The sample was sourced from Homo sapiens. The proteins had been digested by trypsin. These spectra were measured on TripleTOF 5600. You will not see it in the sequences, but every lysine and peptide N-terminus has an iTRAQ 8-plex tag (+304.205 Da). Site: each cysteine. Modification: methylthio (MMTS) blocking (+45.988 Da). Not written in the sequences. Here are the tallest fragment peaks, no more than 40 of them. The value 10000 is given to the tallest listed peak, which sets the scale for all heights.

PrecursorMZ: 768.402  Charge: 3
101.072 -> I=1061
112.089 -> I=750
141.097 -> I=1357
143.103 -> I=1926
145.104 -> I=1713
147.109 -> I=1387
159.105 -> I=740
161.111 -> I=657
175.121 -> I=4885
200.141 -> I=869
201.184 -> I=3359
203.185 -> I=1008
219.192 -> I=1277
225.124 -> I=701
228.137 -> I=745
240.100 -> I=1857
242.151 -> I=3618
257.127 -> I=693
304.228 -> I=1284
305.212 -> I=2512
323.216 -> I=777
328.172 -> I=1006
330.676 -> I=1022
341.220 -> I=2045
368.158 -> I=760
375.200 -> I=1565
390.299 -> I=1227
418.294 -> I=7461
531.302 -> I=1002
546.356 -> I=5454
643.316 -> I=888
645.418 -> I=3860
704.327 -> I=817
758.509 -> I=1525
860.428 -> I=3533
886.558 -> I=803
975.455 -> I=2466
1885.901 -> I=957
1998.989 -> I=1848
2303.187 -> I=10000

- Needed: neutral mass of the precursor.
  Neutral mass = 3 × (m/z − 1.00728) = 2302.184 Da.

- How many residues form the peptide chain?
  Peptide length = 17 residues.

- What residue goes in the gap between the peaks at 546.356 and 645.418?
  Here the gap is 99.062, a match for valine (V) with its residue mass of 99.068.

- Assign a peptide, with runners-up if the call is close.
  IQVLQQQADDAEERAER (prob. 0.99)

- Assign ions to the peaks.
  175.121 [y1], 375.200 [y3], 531.302 [y4], 330.676 [y5 2+], 860.428 [y7], 975.455 [y8], 1885.901 [y16], 418.294 [b1], 546.356 [b2], 645.418 [b3], 758.509 [b4], 886.558 [b5], 643.316 [y5-NH3], 390.299 [a1], 2303.187 [prec], 200.141 [internal QV-CO], 228.137 [internal QV], 242.151 [internal LQ], 257.127 [internal QQ], 341.220 [internal QVL], 101.072 [imm Q], 112.089 [imm R-NH3], 305.212 [cleaved tag]

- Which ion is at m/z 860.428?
  For m/z 860.428, the assignment is y7: the last 7 residues (AEERAER), charge 1+.

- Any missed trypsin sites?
  Missed after R14; count 1.

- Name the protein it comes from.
  Isoform 2 of Tropomyosin alpha-3 chain (TPM3, P06753-2), residues 14 to 30; it is shared, with other genes numbering 1.